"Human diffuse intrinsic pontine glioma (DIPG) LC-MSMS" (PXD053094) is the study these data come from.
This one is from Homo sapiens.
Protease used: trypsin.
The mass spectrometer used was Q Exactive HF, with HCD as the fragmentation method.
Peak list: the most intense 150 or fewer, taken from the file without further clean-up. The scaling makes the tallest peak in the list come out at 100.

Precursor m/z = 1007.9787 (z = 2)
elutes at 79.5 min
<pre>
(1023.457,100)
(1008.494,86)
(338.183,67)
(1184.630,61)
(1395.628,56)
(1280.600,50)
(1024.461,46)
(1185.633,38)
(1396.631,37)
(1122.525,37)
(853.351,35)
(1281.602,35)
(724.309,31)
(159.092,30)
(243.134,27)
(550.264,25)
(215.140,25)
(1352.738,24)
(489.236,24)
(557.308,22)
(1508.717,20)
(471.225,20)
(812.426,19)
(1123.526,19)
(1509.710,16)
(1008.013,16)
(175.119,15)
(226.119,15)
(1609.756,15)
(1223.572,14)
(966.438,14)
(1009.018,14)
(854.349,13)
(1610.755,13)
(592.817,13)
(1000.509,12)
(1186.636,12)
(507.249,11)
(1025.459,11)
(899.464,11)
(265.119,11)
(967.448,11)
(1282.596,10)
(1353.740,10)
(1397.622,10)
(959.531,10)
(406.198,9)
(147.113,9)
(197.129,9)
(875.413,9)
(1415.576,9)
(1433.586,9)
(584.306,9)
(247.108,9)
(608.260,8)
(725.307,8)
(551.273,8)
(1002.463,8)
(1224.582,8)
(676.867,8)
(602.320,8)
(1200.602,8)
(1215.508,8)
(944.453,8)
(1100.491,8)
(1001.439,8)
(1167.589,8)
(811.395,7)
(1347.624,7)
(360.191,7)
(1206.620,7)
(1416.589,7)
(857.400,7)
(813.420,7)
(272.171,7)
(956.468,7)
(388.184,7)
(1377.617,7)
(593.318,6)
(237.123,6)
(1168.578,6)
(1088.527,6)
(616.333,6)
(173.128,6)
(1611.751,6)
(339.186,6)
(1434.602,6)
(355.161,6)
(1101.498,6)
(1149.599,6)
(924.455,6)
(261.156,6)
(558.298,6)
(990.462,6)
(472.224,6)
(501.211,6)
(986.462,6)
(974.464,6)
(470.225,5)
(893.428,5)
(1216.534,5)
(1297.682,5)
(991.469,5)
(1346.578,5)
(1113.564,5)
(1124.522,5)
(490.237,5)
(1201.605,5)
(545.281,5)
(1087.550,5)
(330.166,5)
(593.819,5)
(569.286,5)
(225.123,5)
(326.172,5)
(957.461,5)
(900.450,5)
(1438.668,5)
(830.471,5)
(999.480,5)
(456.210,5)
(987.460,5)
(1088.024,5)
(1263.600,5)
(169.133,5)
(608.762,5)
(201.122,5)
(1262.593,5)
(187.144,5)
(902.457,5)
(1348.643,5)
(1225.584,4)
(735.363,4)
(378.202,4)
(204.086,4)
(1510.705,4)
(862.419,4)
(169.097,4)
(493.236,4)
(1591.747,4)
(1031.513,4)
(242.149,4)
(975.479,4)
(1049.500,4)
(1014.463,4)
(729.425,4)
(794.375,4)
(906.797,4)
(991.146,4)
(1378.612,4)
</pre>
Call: ELYTLDGTVGIEC[+71.0371]PDYR
Assignment confidence: good, 90%
Matched intensity: 52% | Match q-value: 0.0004 | From protein: FAST kinase domain-containing protein 5, mitochondrial (FASTKD5, Q7L8L6) | Protein positions: 513-529 | Species: Homo sapiens | Stretches of unproven order: E1-L2, P14-D15
Peak identities:
173.128	int TV-CO
175.119	y1
201.122	int TV
215.140	a2
225.123	b2-H2O
237.123	int YT-CO
243.134	b2
247.108	int YT-H2O
265.119	int YT
330.166	int TLD
338.183	y2
339.186	y2+i
378.202	a3
388.184	b3-H2O
406.198	b3
489.236	b4-H2O
490.237	b4-H2O+i
507.249	b4
550.264	y4
602.320	b5-H2O
724.309	y5
725.307	y5+i
735.363	b6
853.351	y6
854.349	y6+i
875.413	b8-H2O
893.428	b8
966.438	y7
967.448	y7+i
1023.457	y8
1024.461	y8+i
1025.459	y8+2i
1031.513	b10-H2O
1122.525	y9
1123.526	y9+i
1124.522	y9+2i
1223.572	y10
1224.582	y10+i
1225.584	y10+2i
1262.593	y11-H2O
1263.600	y11-H2O+i
1280.600	y11
1281.602	y11+i
1282.596	y11+2i
1377.617	y12-H2O
1378.612	y12-H2O+i
1395.628	y12
1396.631	y12+i
1397.622	y12+2i
1508.717	y13
1509.710	y13+i
1510.705	y13+2i
1591.747	y14-H2O
1609.756	y14
1610.755	y14+i
1611.751	y14+2i